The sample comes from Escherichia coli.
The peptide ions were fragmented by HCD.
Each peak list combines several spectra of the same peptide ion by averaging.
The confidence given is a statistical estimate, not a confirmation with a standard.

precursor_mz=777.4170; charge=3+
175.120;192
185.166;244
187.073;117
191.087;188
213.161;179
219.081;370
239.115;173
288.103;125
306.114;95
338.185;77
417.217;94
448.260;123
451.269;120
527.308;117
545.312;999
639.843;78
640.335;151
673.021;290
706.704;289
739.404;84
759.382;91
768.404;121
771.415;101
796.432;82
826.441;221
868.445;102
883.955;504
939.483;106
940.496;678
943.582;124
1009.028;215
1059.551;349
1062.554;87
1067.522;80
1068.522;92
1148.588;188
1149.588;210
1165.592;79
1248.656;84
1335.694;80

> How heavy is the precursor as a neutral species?
First m/z − 1.00728, then × 3: 2329.229 Da.

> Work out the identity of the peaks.
- 175.120: y1
- 640.335: y5
- 739.404: y6
- 868.445: y7
- 939.483: y8
- 826.441: y14 2+
- 883.955: y15 2+
- 940.496: y16 2+
- 1009.028: y17 2+
- 673.021: y17 3+
- 1059.551: y18 2+
- 706.704: y18 3+
- 213.161: b2
- 451.269: b4
- 639.843: b11 2+
- 796.432: b14 2+
- 185.166: a2
- 771.415: p-H2O 3+
- 239.115: internal TH
- 338.185: internal VTH

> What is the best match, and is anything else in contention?
LVTHLDVSREQLAEVAAHWR, probability 0.99